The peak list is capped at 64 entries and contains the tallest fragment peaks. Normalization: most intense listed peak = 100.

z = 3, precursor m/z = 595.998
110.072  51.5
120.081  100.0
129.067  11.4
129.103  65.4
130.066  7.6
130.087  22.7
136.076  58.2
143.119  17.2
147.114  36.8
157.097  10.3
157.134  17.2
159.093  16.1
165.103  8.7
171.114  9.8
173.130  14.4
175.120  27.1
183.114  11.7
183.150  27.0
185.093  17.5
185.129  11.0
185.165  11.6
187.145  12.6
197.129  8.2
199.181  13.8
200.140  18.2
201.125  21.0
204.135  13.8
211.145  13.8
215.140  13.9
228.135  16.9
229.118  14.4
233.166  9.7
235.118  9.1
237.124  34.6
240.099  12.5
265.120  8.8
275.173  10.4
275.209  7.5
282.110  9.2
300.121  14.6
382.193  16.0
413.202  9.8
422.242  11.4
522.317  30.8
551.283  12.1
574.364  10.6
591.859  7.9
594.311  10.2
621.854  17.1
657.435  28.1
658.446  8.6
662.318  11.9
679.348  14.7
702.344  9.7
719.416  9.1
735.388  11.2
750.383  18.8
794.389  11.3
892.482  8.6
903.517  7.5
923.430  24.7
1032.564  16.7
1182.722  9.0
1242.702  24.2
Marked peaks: y1-H2O 129.103; y1-NH3 130.087; y1 147.114; a2 201.125; b2 229.118; y2 275.209; b4-H2O 413.202; y5 574.364; y11(2+) 621.854; y8 903.517; y9 1032.564; y11 1242.702
Possible sequences:
* IDTTIPIEDTIGELKK, probability 0.90
PTMs: none; Elemental formula: C79H136N18O28; Theoretical neutral mass: 1784.9771 Da; Intensity explained: 22%; Bond coverage: 7 of 15; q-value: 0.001; Observed mass: 1784.972 Da
Further peaks fit a co-eluting peptide: MIHPTVDELAQEFAGK/3 at m/z 595.97, with y2 204.135; y3 275.173; b3 382.193; y4 422.242; y5 551.283; y6 679.348; y7 750.383; b7 794.389; b8 923.430

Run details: Enzyme used for proteolysis: trypsin. Tandem mass spectra were obtained by HCD.